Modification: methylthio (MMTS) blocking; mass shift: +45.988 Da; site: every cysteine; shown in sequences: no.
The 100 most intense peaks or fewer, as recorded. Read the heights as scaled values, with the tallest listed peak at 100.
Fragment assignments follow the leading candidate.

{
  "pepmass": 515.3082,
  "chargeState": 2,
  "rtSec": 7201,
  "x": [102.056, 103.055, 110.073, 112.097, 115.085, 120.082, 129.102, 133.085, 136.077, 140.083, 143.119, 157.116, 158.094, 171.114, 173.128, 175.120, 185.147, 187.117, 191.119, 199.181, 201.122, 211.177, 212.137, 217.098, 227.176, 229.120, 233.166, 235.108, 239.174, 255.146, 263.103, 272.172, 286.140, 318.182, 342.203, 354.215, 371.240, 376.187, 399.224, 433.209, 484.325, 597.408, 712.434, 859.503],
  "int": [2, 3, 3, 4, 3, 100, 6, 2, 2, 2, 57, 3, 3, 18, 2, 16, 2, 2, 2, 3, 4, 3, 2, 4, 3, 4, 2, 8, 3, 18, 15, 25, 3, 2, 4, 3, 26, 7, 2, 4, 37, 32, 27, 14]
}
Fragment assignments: 120.082 imm. F; 143.119 a2; 158.094 y1-NH3; 171.114 b2; 175.120 y1; 199.181 internal-LI-CO; 201.122 internal-DL-CO; 227.176 internal-LI; 229.120 internal-DL; 235.108 internal-FD-CO; 255.146 y2-NH3; 263.103 internal-FD; 272.172 y2; 318.182 b3; 342.203 internal-DLI; 354.215 y3-NH3; 371.240 y3; 376.187 internal-LFD; 433.209 b4; 484.325 y4; 597.408 y5; 712.434 y6; 859.503 y7
Leading candidate: GLFDLIVPR
Match probability: 99%
Lower-ranked matches: none found
Mods: none; Chemical formula: C49H80N12O12; Calculated monoisotopic mass: 1028.6019 Da; Precursor error: -0.0 ppm; Explained intensity: 88%; Bonds covered: 7 of 8; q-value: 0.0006; Observed mass: 1028.602 Da; Residues whose order the peaks leave open: G1-L2

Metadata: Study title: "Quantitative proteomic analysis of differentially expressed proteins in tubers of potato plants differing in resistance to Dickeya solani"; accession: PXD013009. Taxon: Solanum tuberosum. The sample: material: tuber tissue. Digestion was done with trypsin. The experiment used Q Exactive as its mass spectrometer.